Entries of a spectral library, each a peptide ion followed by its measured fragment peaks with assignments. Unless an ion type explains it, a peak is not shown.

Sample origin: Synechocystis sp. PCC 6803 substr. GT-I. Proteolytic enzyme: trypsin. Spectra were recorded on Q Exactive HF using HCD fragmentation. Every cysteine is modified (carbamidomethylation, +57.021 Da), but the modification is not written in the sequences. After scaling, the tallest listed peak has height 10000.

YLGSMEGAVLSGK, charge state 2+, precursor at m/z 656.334
(104.0532,250) <imm(M)>
(129.1024,328) <y1-18>
(136.0758,9683) <imm(Y)>
(147.1129,409) <y1>
(171.1129,328) <int LG>
(204.1343,627) <y2>
(249.1598,10000) <a2>
(277.1546,2874) <b2>
(284.1966,365) <int AVL>
(291.1664,1779) <y3>
(334.1760,714) <b3>
(404.2502,1718) <y4>
(503.3186,715) <y5>
(574.3570,285) <y6>
(631.3772,1929) <y7>
(760.4202,1807) <y8>
(891.4623,1373) <y9>
(978.4946,807) <y10>
(1017.5025,591) <y11-18>
(1035.5138,7285) <y11>
(1148.5990,509) <y12>
Chance of being right: 99%

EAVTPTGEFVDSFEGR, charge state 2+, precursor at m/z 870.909
(171.1129,567) <int AV>
(173.0922,641) <a2>
(173.1286,395) <int VT-28>
(183.0764,550) <b2-18>
(199.1078,725) <int TP>
(201.0871,2898) <b2>
(201.1235,1274) <int VT>
(232.1403,655) <y2>
(272.1603,453) <a3>
(282.1448,1115) <b3-18>
(300.1552,1874) <b3>
(383.1923,1744) <b4-18>
(385.1714,624) <int PTGE>
(401.2032,1278) <b4>
(595.2833,1598) <y5>
(670.8094,3884) <y12^2+>
(710.3103,1422) <y6>
(721.3331,1763) <y13^2+>
(809.3778,1045) <y7>
(956.4471,1854) <y8>
(1085.4884,570) <y9>
(1142.5114,1965) <y10>
(1243.5590,1178) <y11>
(1322.6031,453) <y12-18>
(1340.6121,10000) <y12>
(1441.6603,1824) <y13>
Chance of being right: 99%

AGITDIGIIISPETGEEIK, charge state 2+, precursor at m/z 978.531
(242.1502,1310) <b3>
(325.1868,595) <b4-18>
(343.1982,986) <b4>
(387.1880,1113) <int GITD>
(430.2303,725) <a5>
(440.2138,2502) <b5-18>
(458.2248,4138) <b5>
(500.2723,1370) <y4-18>
(543.3142,1691) <a6>
(553.2990,1094) <b6-18>
(571.3093,1910) <b6>
(575.3044,771) <y5>
(600.3361,589) <a7>
(610.3202,1283) <b7-18>
(628.3305,3147) <b7>
(643.2571,700) <int PETGEE>
(676.3513,1403) <y6>
(713.4187,1113) <a8>
(723.4050,1185) <b8-18>
(741.4143,3696) <b8>
(836.4873,607) <b9-18>
(854.4991,1561) <b9>
(902.4470,7300) <y8>
(989.4792,9492) <y9>
(1102.5635,8413) <y10>
(1215.6477,10000) <y11>
(1328.7329,2410) <y12>
(1385.7539,9995) <y13>
(1498.8409,1388) <y14>
(1613.8621,1104) <y15>
Chance of being right: 99%

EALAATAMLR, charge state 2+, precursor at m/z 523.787
(74.0608,710) <imm(T)>
(84.0451,594) <imm(E-18)>
(86.0971,10000) <imm(L/I)>
(102.0554,579) <a1>
(104.0533,754) <imm(M)>
(157.1337,862) <int AL-28>
(173.0923,1465) <a2>
(175.1191,1532) <y1>
(183.0764,818) <b2-18>
(185.1284,872) <int AL>
(201.0872,2856) <b2>
(296.1603,1923) <b3-18>
(314.1711,673) <b3>
(490.2809,1000) <y4>
(591.3284,2964) <y5>
(662.3660,4102) <y6>
(733.4024,3889) <y7>
(846.4863,809) <y8>
Chance of being right: 99%